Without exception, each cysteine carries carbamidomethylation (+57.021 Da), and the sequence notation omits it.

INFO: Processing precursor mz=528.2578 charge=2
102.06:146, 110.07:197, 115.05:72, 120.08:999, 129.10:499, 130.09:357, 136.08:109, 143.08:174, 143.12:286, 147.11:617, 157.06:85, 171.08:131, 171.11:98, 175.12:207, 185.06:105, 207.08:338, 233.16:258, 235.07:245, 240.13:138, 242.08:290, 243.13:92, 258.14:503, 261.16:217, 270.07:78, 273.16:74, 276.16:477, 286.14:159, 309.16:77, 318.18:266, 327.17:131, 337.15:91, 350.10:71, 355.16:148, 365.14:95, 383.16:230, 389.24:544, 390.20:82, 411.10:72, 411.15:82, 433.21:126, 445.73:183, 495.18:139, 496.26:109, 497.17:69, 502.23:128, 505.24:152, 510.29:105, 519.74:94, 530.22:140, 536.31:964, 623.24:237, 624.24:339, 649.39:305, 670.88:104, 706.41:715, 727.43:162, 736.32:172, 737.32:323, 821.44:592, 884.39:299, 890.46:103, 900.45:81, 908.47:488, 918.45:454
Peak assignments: 120.08 Imm-F | 129.10 y1-H2O | 130.09 y1-NH3 | 143.12 int GL-CO | 147.11 y1 | 171.08 b2-CH4SO | 171.11 int GL | 207.08 a2 | 233.16 int LF-CO | 235.07 b2 | 243.13 int LQ(deam) | 258.14 y2-H2O | 261.16 int LF | 276.16 y2 | 286.14 int DGL | 318.18 int GLF | 350.10 b3 | 389.24 y3 | 390.20 int FLQ(deam) | 433.21 int DGLF | 445.73 y8-H2O²⁺ | 496.26 parent-CH4SO²⁺ | 519.74 parent-NH3²⁺ | 536.31 y4 | 649.39 y5 | 706.41 y6 | 821.44 y7 | 890.46 y8-H2O | 908.47 y8
Possible sequences:
#1 M(ox)SDGLFLQ(deam)K, 99%
Chemical formula: C46H74N10O16S
Precursor error: +0.5 ppm
Matched intensity: 64%
Cleavages seen: 8 of 8
From protein: Isocitrate dehydrogenase [NAD] subunit alpha, mitochondrial (IDH3A, P50213)
Position in protein: 206-214
Taxon: Homo sapiens
Precursor neutral mass: 1054.501 Da
Order not fixed by the main ion series: none

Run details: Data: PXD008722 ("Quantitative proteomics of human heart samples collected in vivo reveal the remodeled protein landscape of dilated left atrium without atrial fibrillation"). The biological material was derived from Homo sapiens. Deep label-free proteomics of cardiac biopsies taken during mitral valve surgery from patients with mitral valve regurgitation and dilated left atrium but no atrial fibrillation, comparing right atrium, left atrium and left ventricle. These runs cover only right atrial biopsies from three individuals, each pre-fractionated into 12 high-pH fractions. Experimental condition: material: right atrium biopsy; clinical group: mitral valve regurgitation; fraction: 4. The proteins underwent trypsin digestion. Spectra from Q Exactive, fragmentation method HCD.